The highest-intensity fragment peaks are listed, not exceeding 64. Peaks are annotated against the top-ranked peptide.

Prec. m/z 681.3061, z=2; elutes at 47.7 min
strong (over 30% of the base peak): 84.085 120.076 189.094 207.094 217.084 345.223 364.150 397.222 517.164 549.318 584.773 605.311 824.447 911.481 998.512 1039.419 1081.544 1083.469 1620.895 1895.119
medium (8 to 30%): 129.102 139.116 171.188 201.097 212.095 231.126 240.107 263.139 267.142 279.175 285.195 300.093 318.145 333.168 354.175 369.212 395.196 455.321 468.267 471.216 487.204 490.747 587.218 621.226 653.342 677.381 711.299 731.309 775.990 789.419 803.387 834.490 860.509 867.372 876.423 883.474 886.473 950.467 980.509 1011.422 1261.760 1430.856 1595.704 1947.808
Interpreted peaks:
* 279.175 = y_2 +LF
* 549.318 = y_4 +RN
* 677.381 = y_5 +Q
* 824.447 = y_6 +F
* 911.481 = y_7 +S
* 998.512 = y_8 +S
* 217.084 = b_2 +SE
* 1083.469 = b_9
* 980.509 = y_8-H2O
* 490.747 = y_8-H2O^2+
* 1081.544 = y_9-CH4SO
Top candidate: SEM[+15.9949]SSFQRNLF [high]
Calculated monoisotopic mass: 1360.6082 Da | Explained intensity: 27% | Bonds covered: 7 of 10 | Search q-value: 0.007 | Stretches of unproven order: S1-E2, R8-N9, L10-F11

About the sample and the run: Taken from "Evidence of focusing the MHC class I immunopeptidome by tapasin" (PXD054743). The sample comes from Homo sapiens. Experimental condition: strain: LCL 721.220; material: B-lymphoblast cell line; genotype: HLA-B*44:05 W147A mutant with tapasin; extract: MHC class I immunoaffinity purified peptides, acid eluted; fraction: 4. No digest: the peptides were measured without adding a protease. The data come from TripleTOF 5600.